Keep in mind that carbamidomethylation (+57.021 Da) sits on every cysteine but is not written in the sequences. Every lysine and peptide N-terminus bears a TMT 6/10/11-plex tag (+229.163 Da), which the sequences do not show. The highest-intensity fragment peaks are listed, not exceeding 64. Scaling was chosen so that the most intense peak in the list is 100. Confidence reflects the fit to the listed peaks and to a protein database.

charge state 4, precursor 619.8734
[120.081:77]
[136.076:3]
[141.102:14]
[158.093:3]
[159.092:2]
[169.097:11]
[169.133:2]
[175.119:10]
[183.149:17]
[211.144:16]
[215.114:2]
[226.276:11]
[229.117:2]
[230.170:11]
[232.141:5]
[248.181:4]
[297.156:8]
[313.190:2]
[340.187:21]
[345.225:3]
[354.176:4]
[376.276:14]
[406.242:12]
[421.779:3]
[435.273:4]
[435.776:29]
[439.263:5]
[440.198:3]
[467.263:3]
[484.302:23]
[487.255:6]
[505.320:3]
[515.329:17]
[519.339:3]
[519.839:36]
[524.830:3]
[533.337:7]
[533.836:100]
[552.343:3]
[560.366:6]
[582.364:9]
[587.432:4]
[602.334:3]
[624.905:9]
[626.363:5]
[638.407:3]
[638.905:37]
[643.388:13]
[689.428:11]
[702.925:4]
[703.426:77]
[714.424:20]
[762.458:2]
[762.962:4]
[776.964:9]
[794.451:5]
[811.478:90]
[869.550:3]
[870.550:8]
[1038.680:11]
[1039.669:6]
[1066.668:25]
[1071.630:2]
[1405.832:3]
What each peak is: y(1) = 175.119, y(2) = 232.141, y(3) = 345.225, y(5) = 515.329, y(6) = 643.388, y(7) = 714.424, y(8) = 811.478, y(8)²⁺ = 406.242, y(10) = 1071.630, b(1) = 587.432, b(4) = 870.550, b(4)²⁺ = 435.776, b(5)²⁺ = 484.302, b(6) = 1066.668, b(6)²⁺ = 533.836, b(7)²⁺ = 582.364, b(8)²⁺ = 638.905, b(9) = 1405.832, b(9)²⁺ = 703.426, b(10)²⁺ = 776.964, y(1)-NH3 = 158.093, y(2)-NH3 = 215.114, y(6)-NH3 = 626.363, y(8)-NH3 = 794.451, b(6)-H2O²⁺ = 524.830, internal PA-CO = 141.102, internal PA = 169.097, internal PL-CO = 183.149, internal PL = 211.144, internal PAQ = 297.156, internal PLE = 340.187, internal PAQG = 354.176, internal PAQGL = 467.263, internal PLEF = 487.255, imm. F = 120.081, tag ion = 230.170
Possible sequences:
1. KGPEPVPLEFIPAQGLLGR (very high)
Mods: only the fixed ones; Chemical formula: C110[13C]8H192N26[15N]2O29; Theoretical neutral mass: 2475.4619 Da; Precursor error: +1.0 ppm; Explained intensity: 81%; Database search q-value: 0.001; Observed mass: 2475.464 Da

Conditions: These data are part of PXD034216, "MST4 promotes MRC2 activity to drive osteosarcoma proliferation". The sample was taken from Homo sapiens. Cell pellets lysed in SDT buffer, FASP trypsin digestion, TMT 6-plex labelling, high-pH reverse-phase fractionation, nanoLC C18 separation, Orbitrap data-dependent top10 HCD acquisition in positive mode. Sample details: strain: SaOS-2; material: osteosarcoma cells; tmt mix: MST4 overexpression and empty vector control, three replicates each. Proteolytic enzyme: trypsin. Spectra from Orbitrap Fusion, fragmentation method HCD.